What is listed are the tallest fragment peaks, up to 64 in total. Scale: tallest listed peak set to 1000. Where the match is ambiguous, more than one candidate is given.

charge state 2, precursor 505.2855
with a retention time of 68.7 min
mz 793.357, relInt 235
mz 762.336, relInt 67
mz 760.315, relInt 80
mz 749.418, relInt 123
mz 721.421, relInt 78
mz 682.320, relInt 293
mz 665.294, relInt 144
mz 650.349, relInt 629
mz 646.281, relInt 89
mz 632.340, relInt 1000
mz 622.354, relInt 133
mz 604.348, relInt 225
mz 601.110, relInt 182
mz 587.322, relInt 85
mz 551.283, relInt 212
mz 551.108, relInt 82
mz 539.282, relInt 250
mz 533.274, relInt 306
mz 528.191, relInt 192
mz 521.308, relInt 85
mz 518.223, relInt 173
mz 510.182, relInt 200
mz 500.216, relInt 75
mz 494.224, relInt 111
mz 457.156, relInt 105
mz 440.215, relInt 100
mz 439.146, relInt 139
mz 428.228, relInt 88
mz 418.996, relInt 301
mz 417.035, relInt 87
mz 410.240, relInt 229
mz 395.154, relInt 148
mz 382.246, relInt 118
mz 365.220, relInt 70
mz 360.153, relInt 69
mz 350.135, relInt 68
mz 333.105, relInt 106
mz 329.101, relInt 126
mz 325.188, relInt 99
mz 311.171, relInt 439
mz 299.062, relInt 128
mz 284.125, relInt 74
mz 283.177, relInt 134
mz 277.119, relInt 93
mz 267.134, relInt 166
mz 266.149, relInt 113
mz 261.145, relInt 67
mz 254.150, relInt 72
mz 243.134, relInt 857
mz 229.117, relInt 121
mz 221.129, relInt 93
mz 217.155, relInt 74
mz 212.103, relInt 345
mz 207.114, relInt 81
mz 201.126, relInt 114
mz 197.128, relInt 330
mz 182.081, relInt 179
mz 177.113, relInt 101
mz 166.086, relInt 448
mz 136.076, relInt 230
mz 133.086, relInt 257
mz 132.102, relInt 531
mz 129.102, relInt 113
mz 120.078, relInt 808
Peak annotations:
mz,ion
132.102,y1
261.145,y2
551.283,b5
650.349,b6
749.418,b7
243.134,y2-H2O
533.274,b5-H2O
632.340,b6-H2O
622.354,a6
721.421,a7
311.171,int. PNV
325.188,int. LPN
410.240,int. PNVV
521.308,int. PLPNV
539.282,int. PNVVE
Peptide call: EPLPNVVEL
Probability: 98%
Mods: none | Chemical formula: C46H76N10O15 | Monoisotopic mass: 1008.5492 Da | Precursor error: +7.2 ppm | Share of listed intensity explained: 39% | Bonds covered: 4 of 8 | Protein match: Transmembrane protein 131-like (TMEM131L, A2VDJ0) | Residues: 44-52 | Organism: Homo sapiens | Neutral mass: 1008.556 Da

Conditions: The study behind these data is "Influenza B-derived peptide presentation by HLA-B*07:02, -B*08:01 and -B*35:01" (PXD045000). The sample under study is from Homo sapiens. Sample conditions: strain: C1R.B*35:01; material: B-lymphoblastoid cells; genotype: transfected with HLA-B*35:01; treatment: uninfected; extract: HLA class I peptides immunopurified with W6/32 antibody; fraction: pool 5. There was no protease digestion in this experiment. Measurements were performed with Q Exactive as the instrument.